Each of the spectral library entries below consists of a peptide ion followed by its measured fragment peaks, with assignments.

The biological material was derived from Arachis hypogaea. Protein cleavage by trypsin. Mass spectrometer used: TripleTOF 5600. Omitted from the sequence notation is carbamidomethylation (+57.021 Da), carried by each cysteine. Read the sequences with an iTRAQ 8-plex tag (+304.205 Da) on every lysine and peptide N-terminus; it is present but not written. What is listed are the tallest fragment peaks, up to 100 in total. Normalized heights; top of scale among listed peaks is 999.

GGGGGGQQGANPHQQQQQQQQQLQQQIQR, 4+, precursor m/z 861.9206
1) 128.080 | 214
2) 129.064 | 456
3) 143.100 | 193
4) 175.116 | 540 = y1+
5) 207.122 | 232
6) 212.105 | 225
7) 225.121 | 177
8) 235.119 | 199
9) 239.113 | 702
10) 240.096 | 949
11) 242.144 | 202
12) 257.122 | 801 = int QGA
13) 268.141 | 167
14) 269.122 | 149
15) 286.152 | 275 = y2-NH3+
16) 303.177 | 719 = y2+
17) 351.129 | 590
18) 353.178 | 228
19) 362.226 | 227 = b1+
20) 367.176 | 260
21) 368.157 | 688
22) 370.212 | 297
23) 385.189 | 439
24) 416.253 | 164 = y3+
25) 416.272 | 301
26) 419.250 | 211 = b2+
27) 462.163 | 146
28) 476.273 | 273 = b3+
29) 478.201 | 209
30) 480.731 | 196
31) 481.244 | 391
32) 491.236 | 197 = int PHQQ
33) 495.239 | 177
34) 496.201 | 250
35) 513.230 | 193
36) 533.296 | 472 = b4+
37) 544.315 | 605 = y4+
38) 590.311 | 442 = b5+
39) 590.342 | 180
40) 605.291 | 213
41) 609.312 | 263
42) 619.293 | 210 = int PHQQQ
43) 619.337 | 150
44) 647.320 | 146
45) 647.349 | 275 = b6+
46) 655.359 | 273 = y5-NH3+
47) 664.350 | 240
48) 672.373 | 668 = y5+
49) 672.419 | 164
50) 690.336 | 146 = b13++
51) 747.337 | 197
52) 747.406 | 339 = a7+
53) 775.393 | 588 = b7+
54) 775.415 | 243
55) 775.440 | 194
56) 783.409 | 181 = y6-NH3+
57) 783.441 | 245
58) 800.407 | 260
59) 800.430 | 538 = y6+
60) 800.450 | 541
61) 800.489 | 259
62) 802.459 | 178
63) 868.439 | 161
64) 875.446 | 162
65) 876.427 | 193
66) 882.427 | 371 = b16++
67) 903.457 | 183
68) 903.459 | 309 = b8+
69) 913.502 | 146
70) 913.538 | 999 = y7+
71) 914.513 | 193
72) 960.472 | 275 = b9+
73) 960.519 | 149
74) 1003.537 | 190
75) 1010.476 | 161 = b18++
76) 1024.553 | 307 = y8-NH3+
77) 1031.529 | 162 = b10+
78) 1031.567 | 183
79) 1041.578 | 389 = y8+
80) 1041.604 | 263
81) 1041.643 | 196
82) 1042.625 | 340
83) 1075.497 | 193
84) 1129.539 | 210 = b20-H2O++
85) 1138.582 | 163
86) 1145.544 | 442 = b11+
87) 1145.592 | 506
88) 1152.620 | 475 = y9-NH3+
89) 1169.649 | 636 = y9+
90) 1170.674 | 210
91) 1280.692 | 354 = y10-NH3+
92) 1297.744 | 210
93) 1351.703 | 177
94) 1362.602 | 161
95) 1396.690 | 209
96) 1479.736 | 211 = a14+
97) 1507.699 | 181 = b14+
98) 1507.768 | 360
99) 1635.815 | 417 = b15+
100) 1891.900 | 484 = b17+
Confidence: 0.99

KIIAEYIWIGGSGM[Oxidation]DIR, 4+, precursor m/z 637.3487
1) 130.063 | 175
2) 132.076 | 181
3) 136.074 | 559 = Y immonium
4) 138.035 | 142
5) 143.096 | 134
6) 147.104 | 180
7) 158.089 | 141 = y1-NH3+
8) 159.090 | 999 = W immonium
9) 163.098 | 222
10) 173.128 | 786
11) 175.117 | 544 = y1+
12) 201.118 | 256
13) 201.174 | 148
14) 201.184 | 283
15) 203.182 | 225
16) 219.189 | 302
17) 219.201 | 135
18) 221.195 | 127
19) 255.092 | 214
20) 259.089 | 243
21) 272.178 | 196
22) 288.204 | 605 = y2+
23) 297.143 | 228
24) 305.204 | 208
25) 363.179 | 161
26) 379.160 | 150
27) 404.270 | 114
28) 418.294 | 140
29) 434.258 | 107
30) 451.310 | 600
31) 451.342 | 94
32) 452.283 | 235
33) 461.297 | 101
34) 478.212 | 110
35) 501.271 | 94
36) 505.319 | 254
37) 519.309 | 100
38) 533.325 | 236
39) 550.393 | 129
40) 568.394 | 106
41) 572.304 | 118
42) 582.396 | 344
43) 599.345 | 228
44) 600.340 | 114
45) 604.400 | 215
46) 630.326 | 97
47) 630.353 | 121
48) 630.377 | 127
49) 632.409 | 99
50) 634.370 | 122
51) 651.384 | 140
52) 662.361 | 281
53) 663.375 | 107
54) 664.440 | 107
55) 670.321 | 95
56) 674.374 | 180
57) 676.370 | 187
58) 678.396 | 108
59) 687.355 | 168
60) 698.419 | 106
61) 706.318 | 149
62) 727.337 | 112
63) 734.512 | 100
64) 737.507 | 295 = b1+
65) 739.399 | 113
66) 743.445 | 249
67) 743.469 | 175
68) 744.347 | 188
69) 744.371 | 577
70) 745.397 | 108
71) 751.341 | 161 = y7+
72) 776.397 | 111
73) 789.468 | 102
74) 808.332 | 107
75) 808.360 | 425 = y8+
76) 808.386 | 391
77) 818.474 | 114
78) 818.507 | 202
79) 822.534 | 235
80) 823.512 | 141
81) 824.537 | 245
82) 850.593 | 358 = b2+
83) 856.543 | 188
84) 858.448 | 164
85) 859.572 | 100
86) 898.457 | 97
87) 921.456 | 100 = y9+
88) 935.687 | 134 = a3+
89) 963.675 | 308 = b3+
90) 1034.719 | 174 = b4+
91) 1074.614 | 503
92) 1075.571 | 134
93) 1075.599 | 127
94) 1089.589 | 236
95) 1163.750 | 830 = b5+
96) 1298.838 | 201
97) 1326.792 | 228
98) 1326.832 | 484 = b6+
99) 1439.916 | 322 = b7+
100) 1440.872 | 147
Confidence: 0.99

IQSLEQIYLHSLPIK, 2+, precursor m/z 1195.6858
1) 110.070 | 75 = H immonium
2) 141.091 | 68
3) 143.096 | 100
4) 145.103 | 98
5) 147.107 | 76
6) 161.104 | 47
7) 201.172 | 64
8) 201.183 | 116
9) 204.081 | 45
10) 219.190 | 228
11) 221.193 | 61
12) 223.197 | 45
13) 304.208 | 65
14) 305.208 | 151
15) 314.191 | 39
16) 323.223 | 53
17) 338.178 | 40
18) 404.273 | 46
19) 418.272 | 38
20) 418.296 | 365 = b1+
21) 443.268 | 39
22) 450.314 | 38
23) 451.309 | 266
24) 451.324 | 182 = y1+
25) 461.276 | 47
26) 546.343 | 83
27) 546.353 | 38 = b2+
28) 546.359 | 38
29) 546.378 | 68
30) 547.361 | 67 = y7-H2O++
31) 548.347 | 75
32) 564.410 | 46 = y2+
33) 615.369 | 76 = b3-H2O+
34) 633.373 | 138
35) 633.414 | 67
36) 660.454 | 68
37) 661.443 | 686
38) 661.457 | 279 = y3+
39) 661.464 | 257
40) 661.471 | 218
41) 661.486 | 131
42) 718.491 | 47
43) 746.477 | 152 = b4+
44) 762.436 | 37
45) 766.419 | 49
46) 774.569 | 136
47) 808.958 | 37 = b11++
48) 809.447 | 37
49) 861.557 | 61
50) 861.585 | 235 = y5+
51) 865.501 | 45 = b12++
52) 875.490 | 45
53) 875.522 | 204 = b5+
54) 892.560 | 40
55) 966.529 | 37
56) 970.578 | 50 = b14++
57) 975.594 | 83
58) 985.562 | 38 = b6-H2O+
59) 987.079 | 53 = y14++
60) 998.605 | 112
61) 998.652 | 174 = y6+
62) 998.667 | 45
63) 998.676 | 46
64) 1003.536 | 45
65) 1003.592 | 236 = b6+
66) 1003.639 | 86
67) 1004.561 | 45
68) 1007.552 | 38
69) 1053.567 | 49
70) 1077.628 | 38
71) 1086.618 | 122
72) 1086.665 | 76
73) 1087.151 | 108
74) 1089.604 | 37
75) 1098.650 | 45 = b7-H2O+
76) 1111.720 | 75 = y7+
77) 1112.759 | 62
78) 1115.678 | 61
79) 1116.651 | 129 = b7+
80) 1116.689 | 220
81) 1186.715 | 109 = prec-H2O++
82) 1186.762 | 77
83) 1274.759 | 106 = y8+
84) 1274.849 | 75
85) 1275.803 | 92
86) 1279.746 | 129 = b8+
87) 1279.788 | 53
88) 1280.773 | 90
89) 1387.889 | 76 = y9+
90) 1392.766 | 76
91) 1392.818 | 205 = b9+
92) 1392.841 | 60
93) 1392.856 | 105
94) 1392.873 | 138
95) 1485.344 | 38
96) 1598.898 | 45 = b11-H2O+
97) 1711.984 | 83 = b12-H2O+
98) 2170.247 | 147
99) 2373.427 | 87
100) 2390.528 | 999
Confidence: 0.99

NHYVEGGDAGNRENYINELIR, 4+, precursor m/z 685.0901
1) 110.068 | 695
2) 136.072 | 887
3) 141.093 | 72
4) 145.095 | 66
5) 145.106 | 54
6) 147.105 | 60
7) 156.113 | 45
8) 175.118 | 280 = y1+
9) 201.122 | 39
10) 201.180 | 117
11) 203.182 | 42
12) 219.188 | 60
13) 235.140 | 93
14) 244.087 | 51
15) 256.154 | 51
16) 269.120 | 40
17) 270.143 | 42 = b2-NH3++
18) 271.172 | 66 = y2-NH3+
19) 273.136 | 40
20) 301.124 | 48
21) 304.222 | 42
22) 305.204 | 63
23) 315.180 | 57
24) 322.237 | 59
25) 341.099 | 29
26) 341.117 | 36
27) 357.180 | 75
28) 359.124 | 36
29) 382.171 | 39
30) 387.213 | 30
31) 391.254 | 30 = a1+
32) 391.267 | 48
33) 401.282 | 30 = y3+
34) 401.300 | 30
35) 404.279 | 42
36) 418.269 | 31
37) 419.254 | 999 = b1+
38) 420.236 | 45
39) 420.249 | 63
40) 420.266 | 54
41) 451.316 | 66
42) 452.313 | 41
43) 528.311 | 247 = a2+
44) 528.333 | 117
45) 530.339 | 55 = y4+
46) 538.310 | 30 = b2-H2O+
47) 539.282 | 99 = b2-NH3+
48) 539.308 | 51
49) 555.315 | 63
50) 556.305 | 391
51) 556.310 | 584 = b2+
52) 556.343 | 41
53) 579.316 | 45
54) 608.255 | 30
55) 627.352 | 55 = y5-NH3+
56) 644.373 | 104 = y5+
57) 691.376 | 102 = a3+
58) 719.379 | 126 = b3+
59) 719.397 | 30
60) 757.465 | 71 = y6+
61) 781.417 | 150 = y13++
62) 818.437 | 93 = b4+
63) 819.453 | 40
64) 868.363 | 31
65) 895.955 | 141 = y16++
66) 896.937 | 33
67) 920.517 | 79 = y7+
68) 930.493 | 34
69) 936.510 | 30
70) 943.453 | 30
71) 951.473 | 48 = y17-H2O++
72) 951.967 | 72 = y17-NH3++
73) 952.451 | 39
74) 960.461 | 226 = y17++
75) 960.488 | 63
76) 961.005 | 42
77) 982.604 | 34
78) 1010.013 | 142 = y18++
79) 1010.037 | 88
80) 1011.521 | 30
81) 1017.519 | 35 = y8-NH3+
82) 1034.426 | 30
83) 1034.547 | 36 = y8+
84) 1034.585 | 69
85) 1089.589 | 39
86) 1145.609 | 31 = y9-H2O+
87) 1162.549 | 30
88) 1163.600 | 45 = y9+
89) 1163.631 | 33
90) 1248.556 | 36
91) 1369.183 | 57 = prec++
92) 1369.734 | 39
93) 1369.835 | 42
94) 1371.785 | 31
95) 1390.607 | 59
96) 1561.783 | 219 = y13+
97) 1562.858 | 66
98) 2018.971 | 238 = y18+
99) 2183.065 | 69
100) 2183.153 | 36
Confidence: 0.99